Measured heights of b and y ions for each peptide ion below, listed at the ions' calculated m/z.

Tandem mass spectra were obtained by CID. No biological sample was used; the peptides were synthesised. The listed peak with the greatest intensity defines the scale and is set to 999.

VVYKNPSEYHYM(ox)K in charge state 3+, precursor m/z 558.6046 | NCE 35
199.1441;50 (b2)
294.1482;10 (y2)
297.6389;10 (y4++)
379.1705;50 (y5++)
457.2115;70 (y3)
535.7342;30 (y8++)
540.7717;60 (b9++)
592.7557;90 (y9++)
594.2704;50 (y4)
604.3453;20 (b5)
609.3011;20 (b10++)
656.8032;90 (y10++)
701.3981;10 (b6)
738.3348;999 (y11++)
757.3338;50 (y5)
764.3505;40 (b12++)
788.4301;140 (b7)
886.3763;40 (y6)
917.4727;30 (b8)
1070.4612;40 (y8)
1184.5040;20 (y9)

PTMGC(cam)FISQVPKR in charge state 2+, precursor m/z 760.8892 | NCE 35
303.2139;30 (y2)
330.1482;40 (b3)
387.1697;30 (b4)
400.2667;799 (y3)
487.7927;20 (y8++)
499.3351;290 (y4)
547.2003;60 (b5)
567.8080;30 (y9++)
596.3188;140 (y10++)
627.3937;190 (y5)
661.8391;649 (y11++)
673.8334;20 (b12++)
694.2687;200 (b6)
712.3629;400 (y12++)
714.4257;999 (y6)
807.3528;250 (b7)
827.5098;390 (y7)
894.3848;50 (b8)
974.5782;440 (y8)
1022.4434;130 (b9)
1121.5118;460 (b10)
1134.6088;170 (y9)
1191.6302;370 (y10)
1322.6708;150 (y11)
1346.6595;110 (b12)
1423.7185;20 (y12)

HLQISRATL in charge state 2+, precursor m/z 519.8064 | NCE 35
233.1496;20 (y2)
251.1503;569 (b2)
368.2166;50 (b6++)
379.2088;50 (b3)
403.7352;50 (b7++)
451.2769;10 (y8++)
454.2591;300 (b8++)
460.2878;40 (y4)
492.2929;90 (b4)
547.3198;150 (y5)
579.3250;10 (b5)
660.4039;280 (y6)
735.4260;10 (b6)
788.4625;999 (y7)
806.4631;10 (b7)
901.5466;200 (y8)
907.5108;20 (b8)

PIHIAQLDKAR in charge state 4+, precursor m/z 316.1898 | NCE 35
175.1190;200 (y1)
187.6292;180 (y3++)
201.4589;20 (y5+++)
211.1441;20 (b2)
231.1472;70 (b4++)
244.1451;10 (y6+++)
245.1426;30 (y4++)
246.1561;430 (y2)
266.6657;120 (b5++)
267.8241;20 (y7+++)
301.6847;70 (y5++)
305.5188;460 (y8+++)
330.6950;250 (b6++)
339.5344;30 (b9+++)
348.2030;659 (b3)
351.2051;290 (y9+++)
363.2135;20 (b10+++)
365.7140;180 (y6++)
374.2510;200 (y3)
387.2371;40 (b7++)
388.8998;809 (y10+++)
401.2325;999 (y7++)
444.7505;200 (b8++)
457.7745;470 (y8++)
461.2871;90 (b4)
489.2780;80 (y4)
526.3040;50 (y9++)
532.3242;50 (b5)
602.3621;80 (y5)
660.3828;20 (b6)

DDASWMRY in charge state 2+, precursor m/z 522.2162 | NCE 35
182.0812;440 (y1)
231.0612;100 (b2)
302.0983;90 (b3)
338.1823;100 (y2)
371.6707;50 (y5++)
389.1303;120 (b4)
407.1892;40 (y6++)
431.6793;210 (b7++)
464.7027;10 (y7++)
469.2228;220 (y3)
575.2096;50 (b5)
655.3021;230 (y4)
706.2501;40 (b6)
742.3341;190 (y5)
813.3712;110 (y6)
862.3512;999 (b7)

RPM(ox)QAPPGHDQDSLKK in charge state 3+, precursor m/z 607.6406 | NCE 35
254.1611;49 (b2)
265.1312;33 (b4++)
275.2078;49 (y2)
300.6497;49 (b5++)
349.1761;82 (b6++)
388.2918;33 (y3)
417.2218;49 (y7++)
426.2133;33 (b8++)
475.3239;279 (y4)
485.7513;229 (y8++)
494.7427;197 (b9++)
529.2551;115 (b4)
552.2562;377 (b10++)
562.7884;65 (y10++)
590.3508;197 (y5)
600.2922;475 (b5)
673.7990;524 (b12++)
697.3450;49 (b6)
717.3149;180 (b13++)
718.4094;262 (y6)
773.8570;475 (b14++)
784.3803;16 (y14++)
794.3978;16 (b7)
832.9067;16 (y15++)
833.4363;311 (y7)
837.9045;999 (b15++)
851.4193;164 (b8)
970.4952;16 (y8)
988.4781;33 (b9)
1027.5167;65 (y9)
1124.5695;147 (y10)

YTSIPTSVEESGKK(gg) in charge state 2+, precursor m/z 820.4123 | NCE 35
261.1557;20 (y1)
265.1183;30 (b2)
352.1503;20 (b3)
446.2722;30 (y3)
465.2344;30 (b4)
533.3042;50 (y4)
588.2988;210 (y10++)
644.8408;60 (y11++)
662.3468;40 (y5)
688.3568;70 (y12++)
738.8807;20 (y13++)
791.3893;100 (y6)
890.4578;30 (y7)
977.4898;40 (y8)
978.4778;10 (b9)
1078.5375;20 (y9)
1175.5902;999 (y10)
1288.6743;20 (y11)
1375.7063;20 (y12)
1379.6689;20 (b13)

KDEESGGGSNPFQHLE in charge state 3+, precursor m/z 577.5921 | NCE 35
251.6108;11 (b4++)
261.1445;34 (y2)
373.1718;34 (b3)
380.6590;22 (b8++)
385.6952;999 (y6++)
398.2034;123 (y3)
424.1750;67 (b9++)
442.7167;202 (y7++)
481.1965;404 (b10++)
486.2327;79 (y8++)
502.2144;90 (b4)
514.7434;45 (y9++)
526.2620;180 (y4)
529.7229;45 (b11++)
543.2542;45 (y10++)
589.2464;56 (b5)
603.2571;101 (b12++)
615.2809;34 (y12++)
646.2679;34 (b6)
667.2864;123 (b13++)
673.3304;101 (y5)
679.8022;34 (y13++)
703.2893;79 (b7)
735.8159;157 (b14++)
744.3235;56 (y14++)
760.3108;90 (b8)
770.3832;730 (y6)
792.3578;741 (b15++)
801.8370;90 (y15++)
847.3428;123 (b9)
884.4261;56 (y7)
961.3857;236 (b10)
971.4581;11 (y8)

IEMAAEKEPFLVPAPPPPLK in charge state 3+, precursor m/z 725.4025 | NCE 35
243.1339;10 (b2)
324.7076;170 (y6++)
408.7525;679 (y8++)
454.3024;20 (y4)
458.2867;70 (y9++)
516.2487;20 (b5)
551.3552;40 (y5)
573.7786;10 (b10++)
630.3207;190 (b11++)
636.8893;30 (y12++)
645.2913;40 (b6)
648.4079;280 (y6)
679.8549;659 (b12++)
701.4106;10 (y13++)
719.4450;20 (y7)
763.8998;130 (b14++)
765.4581;30 (y14++)
812.4262;10 (b15++)
816.4978;999 (y8)
829.9794;20 (y15++)
901.0165;10 (y17++)
902.4288;30 (b8)
915.5662;40 (y9)
958.0053;10 (b18++)
966.5368;60 (y18++)
1146.5499;10 (b10)
1259.6340;30 (b11)
1358.7024;340 (b12)